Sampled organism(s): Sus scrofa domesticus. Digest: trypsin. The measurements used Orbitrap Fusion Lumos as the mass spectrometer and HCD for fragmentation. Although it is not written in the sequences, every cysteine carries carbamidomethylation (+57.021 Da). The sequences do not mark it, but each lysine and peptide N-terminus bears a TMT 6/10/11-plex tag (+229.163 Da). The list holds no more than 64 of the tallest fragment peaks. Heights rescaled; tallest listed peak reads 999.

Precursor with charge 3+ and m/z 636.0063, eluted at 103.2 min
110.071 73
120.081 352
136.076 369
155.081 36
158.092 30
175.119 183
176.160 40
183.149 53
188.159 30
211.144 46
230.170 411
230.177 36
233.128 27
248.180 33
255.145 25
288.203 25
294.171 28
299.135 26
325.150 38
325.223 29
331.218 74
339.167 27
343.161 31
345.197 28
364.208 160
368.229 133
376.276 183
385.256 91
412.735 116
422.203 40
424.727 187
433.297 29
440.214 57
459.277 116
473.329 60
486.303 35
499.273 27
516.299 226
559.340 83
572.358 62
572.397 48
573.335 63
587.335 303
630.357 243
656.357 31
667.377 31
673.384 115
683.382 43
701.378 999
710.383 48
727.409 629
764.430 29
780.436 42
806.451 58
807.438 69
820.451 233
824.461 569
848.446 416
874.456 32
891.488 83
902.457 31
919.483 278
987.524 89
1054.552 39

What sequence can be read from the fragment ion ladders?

The neutral mass is 1904.997 Da for the 3+ precursor at m/z 636.0063.

y ladder (C-terminus first), start = water + proton (19.018):
y1 175.119: +156.101 = R
y2 288.203: +113.084 = L/I
y3 385.256: +97.053 = P
y4 486.303: +101.047 = T
y5 573.335: +87.032 = S
y6 630.357: +57.022 = G
y7 727.409: +97.052 = P
y8 824.461: +97.052 = P
y9 987.524: +163.063 = Y
How far from the last y ion to MH+? 918.48 = a stretch that the mass alone does not identify

b ladder from the N-terminus, baseline proton = 1.007:
b1 331.218: +330.211 = T with the terminal +229.16
b2 459.277: +128.059 = Q
b3 516.299: +57.022 = G
b4 587.335: +71.036 = A
b5 701.378: +114.043 = N
b6 848.446: +147.068 = F
b7 919.483: +71.037 = A

Calculated mass 1904.995 Da; matched peptide TQGANFAYPPGSTPIR. The masses do not tell L from I, so that choice is not read from the ladders.

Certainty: 0.99
Explained peaks:
  120.081 immonium F
  136.076 immonium Y
  155.081 internal PG
  158.092 y1-NH3
  175.119 y1
  183.149 internal PI-CO
  211.144 internal PI
  230.170 whole tag
  288.203 y2
  331.218 b1
  339.167 internal PPGS
  343.161 internal PGST
  364.208 y7++
  368.229 y3-NH3
  385.256 y3
  412.735 y8++
  440.214 internal PPGST
  459.277 b2
  486.303 y4
  499.273 b3-NH3
  516.299 b3
  559.340 a4
  573.335 y5
  587.335 b4
  630.357 y6
  673.384 a5
  701.378 b5
  710.383 y7-NH3
  727.409 y7
  806.451 y8-H2O
  807.438 y8-NH3
  820.451 a6
  824.461 y8
  848.446 b6
  891.488 a7
  902.457 b7-NH3
  919.483 b7
  987.524 y9